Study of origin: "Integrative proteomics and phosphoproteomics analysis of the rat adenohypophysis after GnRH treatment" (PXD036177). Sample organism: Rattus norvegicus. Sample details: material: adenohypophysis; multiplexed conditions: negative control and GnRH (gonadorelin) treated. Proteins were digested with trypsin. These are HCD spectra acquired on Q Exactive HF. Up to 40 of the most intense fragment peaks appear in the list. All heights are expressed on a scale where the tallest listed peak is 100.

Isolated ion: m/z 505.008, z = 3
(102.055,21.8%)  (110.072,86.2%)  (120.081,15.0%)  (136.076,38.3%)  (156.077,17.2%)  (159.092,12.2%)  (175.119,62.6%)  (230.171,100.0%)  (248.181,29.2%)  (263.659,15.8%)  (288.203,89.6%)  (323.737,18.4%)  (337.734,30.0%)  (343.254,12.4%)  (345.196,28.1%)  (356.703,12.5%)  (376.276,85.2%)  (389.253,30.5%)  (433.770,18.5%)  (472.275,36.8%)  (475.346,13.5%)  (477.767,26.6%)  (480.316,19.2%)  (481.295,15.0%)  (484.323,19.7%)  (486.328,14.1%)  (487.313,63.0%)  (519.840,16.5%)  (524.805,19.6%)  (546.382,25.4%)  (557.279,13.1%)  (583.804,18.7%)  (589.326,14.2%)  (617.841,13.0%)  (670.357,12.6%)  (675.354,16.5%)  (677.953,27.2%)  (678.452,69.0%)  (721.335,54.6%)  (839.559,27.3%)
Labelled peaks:
cleaved tag	230.171
b_2(2+)	337.734
y_1	376.276
y_2	475.346
b_5(2+)	484.323
b_6(2+)	519.840
y_3	546.382
y_6	839.559
Top candidate: [+229.1629]-SK[+229.1629]PPVAVK[+229.1629] [95%]
PTMs: a TMT 6/10/11-plex tag on the N-terminus, a TMT 6/10/11-plex tag on K2 and a TMT 6/10/11-plex tag on K8
Formula: C62[13C]12H128N13[15N]3O16
Theoretical neutral mass: 1512.0008 Da
Intensity explained: 25%
Bond coverage: 4 of 7
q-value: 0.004
From protein: D-2-hydroxyglutarate dehydrogenase, mitochondrial (D2hgdh, P84850)
Protein positions: 503-510
Species: Rattus norvegicus
Order taken from the database: S1-K2, P3-V5